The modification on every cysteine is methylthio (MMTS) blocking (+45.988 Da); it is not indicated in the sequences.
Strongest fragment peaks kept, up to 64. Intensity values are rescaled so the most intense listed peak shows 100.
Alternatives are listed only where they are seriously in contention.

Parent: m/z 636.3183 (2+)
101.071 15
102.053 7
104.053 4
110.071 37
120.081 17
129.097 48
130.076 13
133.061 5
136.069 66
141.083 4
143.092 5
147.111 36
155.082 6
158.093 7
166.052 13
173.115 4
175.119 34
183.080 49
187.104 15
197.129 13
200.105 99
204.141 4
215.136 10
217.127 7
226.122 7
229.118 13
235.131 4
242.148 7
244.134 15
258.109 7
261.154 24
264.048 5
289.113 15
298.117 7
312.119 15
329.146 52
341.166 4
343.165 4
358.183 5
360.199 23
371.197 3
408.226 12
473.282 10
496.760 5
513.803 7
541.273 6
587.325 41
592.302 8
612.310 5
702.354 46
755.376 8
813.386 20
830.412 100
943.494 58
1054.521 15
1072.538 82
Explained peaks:
101.071  Q immonium
158.093  y1-NH3
175.119  y1
200.105  b2
242.148  internal IQ
258.109  internal QE
312.119  b3-NH3
329.146  b3
343.165  y6-NH3²⁺
360.199  y3
473.282  y4
587.325  y5
702.354  y6
813.386  y7-NH3
830.412  y7
943.494  y8
1054.521  y9-H2O
1072.538  y9
Candidates: {"AQEIQDNLANR": "99%"}
Modifications: none
Formula: C51H86N18O20
Explained intensity: 55%
Backbone bonds with an ion: 8 of 10
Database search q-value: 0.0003
Observed mass: 1270.622 Da

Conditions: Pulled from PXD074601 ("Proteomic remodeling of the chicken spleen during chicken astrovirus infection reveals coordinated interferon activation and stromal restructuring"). Taxon: Gallus gallus. Experimental condition: strain: specific-pathogen-free White Leghorn; material: spleen; time: 4 days post-infection. The proteins were cleaved with trypsin. Spectra from Q Exactive.